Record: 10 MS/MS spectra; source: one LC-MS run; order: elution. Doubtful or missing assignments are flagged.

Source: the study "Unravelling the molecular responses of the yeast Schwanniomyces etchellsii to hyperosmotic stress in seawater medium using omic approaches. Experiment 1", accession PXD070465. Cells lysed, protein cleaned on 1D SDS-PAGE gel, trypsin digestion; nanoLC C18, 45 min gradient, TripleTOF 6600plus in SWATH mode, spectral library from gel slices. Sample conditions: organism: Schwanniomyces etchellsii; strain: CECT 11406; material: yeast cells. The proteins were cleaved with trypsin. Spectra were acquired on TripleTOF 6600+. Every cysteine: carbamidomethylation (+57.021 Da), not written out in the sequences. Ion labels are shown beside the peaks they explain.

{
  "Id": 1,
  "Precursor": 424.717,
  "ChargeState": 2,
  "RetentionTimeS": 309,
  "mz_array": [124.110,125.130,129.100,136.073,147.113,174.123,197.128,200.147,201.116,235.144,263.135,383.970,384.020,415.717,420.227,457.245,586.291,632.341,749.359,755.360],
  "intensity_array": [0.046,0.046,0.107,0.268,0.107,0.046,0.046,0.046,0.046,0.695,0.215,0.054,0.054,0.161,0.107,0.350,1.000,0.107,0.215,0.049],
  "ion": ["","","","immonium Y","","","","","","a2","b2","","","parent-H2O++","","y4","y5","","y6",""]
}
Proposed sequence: VYENAPR - 0.60

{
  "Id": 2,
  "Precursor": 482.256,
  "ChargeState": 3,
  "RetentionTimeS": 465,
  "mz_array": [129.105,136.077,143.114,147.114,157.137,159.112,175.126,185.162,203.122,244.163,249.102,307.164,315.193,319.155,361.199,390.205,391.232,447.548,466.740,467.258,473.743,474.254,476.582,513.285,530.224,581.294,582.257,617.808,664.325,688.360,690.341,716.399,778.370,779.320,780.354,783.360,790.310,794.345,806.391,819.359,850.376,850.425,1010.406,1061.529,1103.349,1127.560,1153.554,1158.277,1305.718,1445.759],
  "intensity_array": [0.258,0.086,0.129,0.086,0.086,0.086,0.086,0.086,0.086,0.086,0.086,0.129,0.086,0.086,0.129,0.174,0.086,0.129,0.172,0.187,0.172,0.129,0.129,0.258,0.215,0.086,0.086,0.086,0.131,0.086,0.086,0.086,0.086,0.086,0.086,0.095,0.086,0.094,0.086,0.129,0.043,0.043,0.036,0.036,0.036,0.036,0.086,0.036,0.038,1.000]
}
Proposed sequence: no confident match

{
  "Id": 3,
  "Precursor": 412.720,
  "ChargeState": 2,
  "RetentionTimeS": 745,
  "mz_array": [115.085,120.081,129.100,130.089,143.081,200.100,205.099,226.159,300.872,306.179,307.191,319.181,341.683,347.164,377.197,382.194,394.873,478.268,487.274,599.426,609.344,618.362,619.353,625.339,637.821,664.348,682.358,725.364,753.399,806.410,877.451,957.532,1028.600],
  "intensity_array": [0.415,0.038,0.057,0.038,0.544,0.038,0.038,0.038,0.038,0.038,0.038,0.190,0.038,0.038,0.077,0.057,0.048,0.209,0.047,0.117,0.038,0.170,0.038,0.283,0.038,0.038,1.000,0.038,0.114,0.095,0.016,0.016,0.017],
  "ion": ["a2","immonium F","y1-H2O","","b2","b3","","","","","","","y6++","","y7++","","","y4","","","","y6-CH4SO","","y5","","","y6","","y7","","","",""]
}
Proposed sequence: AAGFLM[+15.9949]AK - 0.70; or AAGFLMSK - 0.05
More than one sequence is compatible with the scan.

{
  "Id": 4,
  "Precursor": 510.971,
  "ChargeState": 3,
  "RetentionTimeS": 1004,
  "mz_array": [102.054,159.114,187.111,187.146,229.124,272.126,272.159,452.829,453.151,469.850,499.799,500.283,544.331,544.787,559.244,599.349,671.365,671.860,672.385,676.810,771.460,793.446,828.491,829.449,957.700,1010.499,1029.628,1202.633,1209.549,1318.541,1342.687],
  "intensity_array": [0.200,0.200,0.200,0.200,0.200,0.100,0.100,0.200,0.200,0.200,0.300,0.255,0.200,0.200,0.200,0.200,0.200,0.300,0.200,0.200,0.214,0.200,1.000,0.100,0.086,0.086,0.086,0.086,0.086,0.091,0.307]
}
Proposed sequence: unknown

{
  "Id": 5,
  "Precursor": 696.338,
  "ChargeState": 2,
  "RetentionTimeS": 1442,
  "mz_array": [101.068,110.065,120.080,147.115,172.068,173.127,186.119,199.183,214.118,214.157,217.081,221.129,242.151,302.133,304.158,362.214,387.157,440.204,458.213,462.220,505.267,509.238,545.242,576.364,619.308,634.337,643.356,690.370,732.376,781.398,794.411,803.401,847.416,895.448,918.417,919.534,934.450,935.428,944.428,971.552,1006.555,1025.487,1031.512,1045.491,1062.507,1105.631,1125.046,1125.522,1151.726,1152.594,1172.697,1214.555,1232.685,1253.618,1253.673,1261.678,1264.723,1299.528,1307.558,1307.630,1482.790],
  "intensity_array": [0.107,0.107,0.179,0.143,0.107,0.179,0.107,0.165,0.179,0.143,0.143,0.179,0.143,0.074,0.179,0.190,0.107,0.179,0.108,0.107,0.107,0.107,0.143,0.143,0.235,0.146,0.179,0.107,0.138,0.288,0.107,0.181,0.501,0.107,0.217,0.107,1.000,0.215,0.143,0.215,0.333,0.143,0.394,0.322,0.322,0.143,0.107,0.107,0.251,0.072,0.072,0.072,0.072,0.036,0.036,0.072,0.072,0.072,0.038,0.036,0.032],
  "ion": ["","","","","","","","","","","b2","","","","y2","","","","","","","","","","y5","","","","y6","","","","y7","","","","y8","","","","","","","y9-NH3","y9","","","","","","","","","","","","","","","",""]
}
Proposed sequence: ESLQSDLDSLER - 0.95
PTMs: none | Theoretical neutral mass: 1390.6576 Da

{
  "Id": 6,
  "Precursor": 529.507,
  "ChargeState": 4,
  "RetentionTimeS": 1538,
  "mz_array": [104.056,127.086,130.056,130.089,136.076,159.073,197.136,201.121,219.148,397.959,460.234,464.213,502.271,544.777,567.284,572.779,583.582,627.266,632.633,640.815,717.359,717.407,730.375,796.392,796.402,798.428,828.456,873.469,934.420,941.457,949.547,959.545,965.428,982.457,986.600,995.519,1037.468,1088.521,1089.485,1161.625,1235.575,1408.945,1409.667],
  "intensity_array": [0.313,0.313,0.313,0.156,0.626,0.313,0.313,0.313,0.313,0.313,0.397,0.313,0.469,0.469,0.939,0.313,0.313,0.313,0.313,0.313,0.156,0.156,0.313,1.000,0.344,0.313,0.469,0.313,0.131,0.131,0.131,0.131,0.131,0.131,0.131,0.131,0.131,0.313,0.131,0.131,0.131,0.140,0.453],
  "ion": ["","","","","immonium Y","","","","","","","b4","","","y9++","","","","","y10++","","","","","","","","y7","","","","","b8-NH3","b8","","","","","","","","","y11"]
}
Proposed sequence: YGKDIEEFMEAEKELQR - 0.80

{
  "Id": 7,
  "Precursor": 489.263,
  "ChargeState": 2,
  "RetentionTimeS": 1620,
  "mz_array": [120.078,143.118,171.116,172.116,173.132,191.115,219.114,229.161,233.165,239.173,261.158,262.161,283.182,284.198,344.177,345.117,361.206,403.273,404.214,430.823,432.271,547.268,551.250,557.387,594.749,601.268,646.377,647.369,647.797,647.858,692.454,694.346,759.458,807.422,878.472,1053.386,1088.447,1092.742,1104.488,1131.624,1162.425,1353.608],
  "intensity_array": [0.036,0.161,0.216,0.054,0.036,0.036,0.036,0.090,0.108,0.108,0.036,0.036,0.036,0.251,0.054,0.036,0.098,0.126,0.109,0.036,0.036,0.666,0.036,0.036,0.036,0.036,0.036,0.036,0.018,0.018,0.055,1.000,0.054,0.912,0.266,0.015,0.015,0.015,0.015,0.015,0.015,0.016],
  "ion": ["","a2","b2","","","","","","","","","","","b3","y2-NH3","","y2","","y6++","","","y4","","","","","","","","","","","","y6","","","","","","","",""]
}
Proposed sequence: VALFGEWR - 0.55

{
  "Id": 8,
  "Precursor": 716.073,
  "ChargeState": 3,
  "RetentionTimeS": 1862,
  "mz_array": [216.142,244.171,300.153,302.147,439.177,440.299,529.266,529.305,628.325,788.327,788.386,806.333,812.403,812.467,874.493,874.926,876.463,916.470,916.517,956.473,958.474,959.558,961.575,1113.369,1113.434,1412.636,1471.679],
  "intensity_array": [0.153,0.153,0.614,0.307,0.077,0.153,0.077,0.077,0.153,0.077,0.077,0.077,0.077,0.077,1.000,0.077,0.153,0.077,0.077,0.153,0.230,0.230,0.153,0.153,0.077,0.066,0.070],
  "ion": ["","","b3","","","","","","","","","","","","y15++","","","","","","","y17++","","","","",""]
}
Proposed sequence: EVAVPPLRDPVNVPEFLVR - 0.60

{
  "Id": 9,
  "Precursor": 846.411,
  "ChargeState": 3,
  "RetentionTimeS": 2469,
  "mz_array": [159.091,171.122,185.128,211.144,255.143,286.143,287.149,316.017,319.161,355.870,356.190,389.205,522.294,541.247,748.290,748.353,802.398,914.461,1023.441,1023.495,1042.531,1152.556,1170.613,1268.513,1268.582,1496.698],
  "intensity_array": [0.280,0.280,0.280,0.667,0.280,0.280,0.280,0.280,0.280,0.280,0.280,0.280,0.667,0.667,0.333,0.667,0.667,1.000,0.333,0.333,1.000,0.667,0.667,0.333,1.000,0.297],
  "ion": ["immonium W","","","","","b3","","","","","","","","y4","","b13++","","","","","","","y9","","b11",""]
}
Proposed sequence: DLGWITHNTDDVQQLLFSFCK - 0.60

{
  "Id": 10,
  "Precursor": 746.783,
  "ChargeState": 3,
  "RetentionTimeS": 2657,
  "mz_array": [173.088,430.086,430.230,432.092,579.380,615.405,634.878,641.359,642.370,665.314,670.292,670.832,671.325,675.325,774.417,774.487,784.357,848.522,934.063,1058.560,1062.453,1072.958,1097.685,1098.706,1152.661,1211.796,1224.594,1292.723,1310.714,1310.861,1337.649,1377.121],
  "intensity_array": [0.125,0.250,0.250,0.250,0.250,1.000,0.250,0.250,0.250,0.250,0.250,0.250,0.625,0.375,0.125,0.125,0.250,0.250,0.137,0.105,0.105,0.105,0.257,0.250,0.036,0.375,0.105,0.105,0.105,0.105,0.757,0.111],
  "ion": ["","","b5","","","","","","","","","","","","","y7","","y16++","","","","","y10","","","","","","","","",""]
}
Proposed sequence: SITAGLGISEVLPLLLSAVKEK - 0.55